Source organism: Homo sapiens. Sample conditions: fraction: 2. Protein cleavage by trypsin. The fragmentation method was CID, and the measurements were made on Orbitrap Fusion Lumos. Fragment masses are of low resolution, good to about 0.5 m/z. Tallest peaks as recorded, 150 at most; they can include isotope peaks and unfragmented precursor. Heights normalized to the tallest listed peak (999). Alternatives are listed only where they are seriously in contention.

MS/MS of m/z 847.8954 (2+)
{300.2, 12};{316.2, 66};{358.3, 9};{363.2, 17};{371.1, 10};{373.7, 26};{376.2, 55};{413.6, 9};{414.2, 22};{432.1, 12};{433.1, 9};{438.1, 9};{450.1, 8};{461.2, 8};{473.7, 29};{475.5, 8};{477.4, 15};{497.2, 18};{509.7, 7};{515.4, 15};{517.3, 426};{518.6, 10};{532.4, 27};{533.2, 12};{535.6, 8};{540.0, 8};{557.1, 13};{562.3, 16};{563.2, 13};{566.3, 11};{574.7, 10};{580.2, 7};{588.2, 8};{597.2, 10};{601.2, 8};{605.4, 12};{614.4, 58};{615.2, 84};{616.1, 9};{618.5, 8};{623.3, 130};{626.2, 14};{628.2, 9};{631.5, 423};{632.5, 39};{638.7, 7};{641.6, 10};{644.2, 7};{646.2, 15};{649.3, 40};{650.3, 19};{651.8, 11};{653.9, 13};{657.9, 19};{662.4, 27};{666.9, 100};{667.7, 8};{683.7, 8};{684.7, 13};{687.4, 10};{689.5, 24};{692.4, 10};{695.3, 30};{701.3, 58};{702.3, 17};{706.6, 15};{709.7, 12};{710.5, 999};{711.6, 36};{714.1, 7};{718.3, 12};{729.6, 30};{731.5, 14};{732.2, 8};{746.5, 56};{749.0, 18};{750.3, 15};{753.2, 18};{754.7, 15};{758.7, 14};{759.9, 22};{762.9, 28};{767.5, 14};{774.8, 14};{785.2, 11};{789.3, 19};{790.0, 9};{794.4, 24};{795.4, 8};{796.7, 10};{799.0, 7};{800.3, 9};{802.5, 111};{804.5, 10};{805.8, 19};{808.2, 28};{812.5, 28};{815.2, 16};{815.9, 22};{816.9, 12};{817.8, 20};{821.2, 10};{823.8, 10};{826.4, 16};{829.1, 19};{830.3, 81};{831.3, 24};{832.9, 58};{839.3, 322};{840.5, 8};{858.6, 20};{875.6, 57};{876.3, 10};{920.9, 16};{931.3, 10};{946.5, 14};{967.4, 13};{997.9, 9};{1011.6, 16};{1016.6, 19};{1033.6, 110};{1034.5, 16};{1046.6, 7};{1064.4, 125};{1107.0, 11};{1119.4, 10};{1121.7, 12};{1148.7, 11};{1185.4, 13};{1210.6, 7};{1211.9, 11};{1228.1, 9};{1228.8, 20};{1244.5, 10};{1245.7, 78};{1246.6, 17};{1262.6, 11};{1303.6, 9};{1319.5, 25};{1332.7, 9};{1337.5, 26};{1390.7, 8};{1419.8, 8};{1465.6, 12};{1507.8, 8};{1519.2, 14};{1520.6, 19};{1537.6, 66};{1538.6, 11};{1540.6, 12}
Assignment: C(cam)DSSPDSAEDVRK(tmt)
Conf.: firm, 99%
Chemical formula: C64[13C]4H112N19[15N]O28S
Matched intensity: 60%
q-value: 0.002
Observed mass: 1693.776 Da
Order taken from the database: C1-D2, P5-D6
Peak identities: 376.2 y1; 473.7 y6++; 517.3 y7++; 532.4 y2; 623.3 y9++; 631.5 y3; 632.5 y3 M+1; 662.4 b6; 666.9 y10++; 701.3 y11-H2O++; 710.5 y11++; 729.6 y4-NH3; 746.5 y4; 839.3 precursor-H2O++; 858.6 y5-NH3; 875.6 y5; 1033.6 y7; 1034.5 y7 M+1; 1064.4 b10; 1228.8 y9-NH3; 1245.7 y9; 1246.6 y9 M+1; 1319.5 b12